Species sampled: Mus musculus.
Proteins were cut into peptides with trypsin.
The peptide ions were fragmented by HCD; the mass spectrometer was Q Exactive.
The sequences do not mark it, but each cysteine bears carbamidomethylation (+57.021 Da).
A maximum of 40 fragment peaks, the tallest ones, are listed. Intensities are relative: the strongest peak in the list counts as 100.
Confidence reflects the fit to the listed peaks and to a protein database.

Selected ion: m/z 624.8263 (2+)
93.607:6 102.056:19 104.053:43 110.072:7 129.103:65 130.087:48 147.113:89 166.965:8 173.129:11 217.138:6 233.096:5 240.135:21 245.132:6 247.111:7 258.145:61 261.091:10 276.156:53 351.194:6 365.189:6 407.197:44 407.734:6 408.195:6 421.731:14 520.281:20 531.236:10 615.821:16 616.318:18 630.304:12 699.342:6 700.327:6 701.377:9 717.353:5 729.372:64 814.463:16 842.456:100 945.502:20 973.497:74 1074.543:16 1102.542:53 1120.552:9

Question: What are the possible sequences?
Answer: AGMRDVVLMEK
Reliability: 99%

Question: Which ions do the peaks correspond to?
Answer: 842.456 b8, 147.113 y1, 973.497 b9, 129.103 y1-H2O, 729.372 b7, 258.145 y2-H2O, 276.156 y2, 1102.542 b10, 130.087 y1-NH3, 407.197 y3, 104.053 imm(M), 520.281 y4, 945.502 a9, 102.056 imm(E), 616.318 precursor-NH3^2, 814.463 a8, 615.821 precursor-H2O^2, 1074.543 a10, 421.731 b8^2, 630.304 b6, 531.236 b5, 261.091 int. ME, 701.377 a7, 365.189 b7^2, 245.132 int. LM, 217.138 int. LM-CO, 233.096 int. ME-CO

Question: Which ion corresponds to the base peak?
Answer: What appears at m/z 842.456 is b8, namely the first 8 residues (AGMRDVVL), charge 1+.

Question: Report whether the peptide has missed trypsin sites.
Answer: Total missed: 1 (after R4).

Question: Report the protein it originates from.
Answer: Dimethylglycine dehydrogenase, mitochondrial (Dmgdh, Q9DBT9), residues 64 to 74.